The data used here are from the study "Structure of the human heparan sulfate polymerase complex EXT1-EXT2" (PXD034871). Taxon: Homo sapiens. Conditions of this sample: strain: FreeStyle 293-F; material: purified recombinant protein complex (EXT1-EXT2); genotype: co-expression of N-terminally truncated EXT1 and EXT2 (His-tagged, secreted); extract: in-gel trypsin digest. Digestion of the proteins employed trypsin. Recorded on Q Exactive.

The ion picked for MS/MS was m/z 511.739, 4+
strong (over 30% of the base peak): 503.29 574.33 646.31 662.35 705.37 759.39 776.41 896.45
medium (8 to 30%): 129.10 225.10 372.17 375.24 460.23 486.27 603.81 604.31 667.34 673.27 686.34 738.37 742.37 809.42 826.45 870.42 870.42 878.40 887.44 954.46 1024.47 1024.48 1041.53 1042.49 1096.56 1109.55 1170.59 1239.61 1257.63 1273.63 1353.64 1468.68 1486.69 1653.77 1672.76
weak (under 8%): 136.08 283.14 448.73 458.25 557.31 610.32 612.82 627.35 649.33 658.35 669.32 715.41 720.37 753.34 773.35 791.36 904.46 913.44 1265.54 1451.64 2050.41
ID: SHFWDNSKERW(ox)GYTSK, moderate, 65%
Precursor neutral mass: 2042.927 Da
Peak identities:
mz,ion
913.44,y7+
1042.49,y8+
1170.59,y9+
1257.63,y10+
686.34,y11++
1486.69,y12+
1672.76,y13+
225.10,b2+
372.17,b3+
673.27,b5+
129.10,y1-H2O+
1024.48,y8-H2O+
1239.61,y10-H2O+
1353.64,y11-H2O+
1468.68,y12-H2O+
136.08,imm. Y